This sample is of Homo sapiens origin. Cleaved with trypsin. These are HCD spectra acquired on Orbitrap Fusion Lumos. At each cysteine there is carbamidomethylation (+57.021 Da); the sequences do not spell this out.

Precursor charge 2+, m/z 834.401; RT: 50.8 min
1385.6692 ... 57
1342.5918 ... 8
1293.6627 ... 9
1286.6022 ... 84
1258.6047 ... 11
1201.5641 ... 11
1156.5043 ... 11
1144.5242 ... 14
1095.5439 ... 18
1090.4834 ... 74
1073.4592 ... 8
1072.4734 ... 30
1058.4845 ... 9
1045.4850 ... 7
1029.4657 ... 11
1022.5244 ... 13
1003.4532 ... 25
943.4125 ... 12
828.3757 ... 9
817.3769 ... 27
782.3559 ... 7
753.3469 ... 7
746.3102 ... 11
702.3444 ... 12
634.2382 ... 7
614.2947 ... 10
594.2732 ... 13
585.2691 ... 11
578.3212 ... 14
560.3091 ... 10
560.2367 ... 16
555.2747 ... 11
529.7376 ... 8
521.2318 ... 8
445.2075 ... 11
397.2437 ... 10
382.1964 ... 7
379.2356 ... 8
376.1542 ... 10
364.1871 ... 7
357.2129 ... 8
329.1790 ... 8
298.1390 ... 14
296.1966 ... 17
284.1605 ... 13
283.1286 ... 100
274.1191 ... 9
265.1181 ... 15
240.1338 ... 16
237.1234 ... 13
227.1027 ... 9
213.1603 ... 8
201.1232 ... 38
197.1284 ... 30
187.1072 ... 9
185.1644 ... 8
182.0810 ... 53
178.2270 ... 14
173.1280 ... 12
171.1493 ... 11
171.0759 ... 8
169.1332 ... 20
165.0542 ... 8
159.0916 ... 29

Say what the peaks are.
y1 182.08, y2 283.13, y3 382.20, y5 578.32, b5 555.27, b6 702.34, b7 817.38, b8 1003.45, b9 1090.48, b10^2+ 594.27, b11 1286.60, b12 1385.67, y2-H2O 265.12, y3-H2O 364.19, y5-H2O 560.31, b2-H2O 240.13, b9-H2O 1072.47, b9-NH3 1073.46, b10-H2O^2+ 585.27, a11 1258.60, int(PV-CO) 169.13, int(VT-CO) 173.13, int(PV) 197.13, int(VT) 201.12, int(EP) 227.10, int(WS) 274.12, int(SPV) 284.16, int(PVV) 296.20, int(PEA) 298.14, int(PVVT) 397.24, int(PEAF) 445.21, int(PEAFD) 560.24, int(PEAFDW) 746.31, imm W 159.09

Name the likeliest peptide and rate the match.
- KEPEAFDWSPVVTY - 99%

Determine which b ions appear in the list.
b5, b6, b7, b8, b9, b10, b11 and b12.

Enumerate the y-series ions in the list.
y1, y2, y3 and y5.

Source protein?
Nicotinamide N-methyltransferase (NNMT, P40261), residues 100 to 113.

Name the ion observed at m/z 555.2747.
It is b5 at m/z 555.2747: the first 5 residues (KEPEA), charge 1+.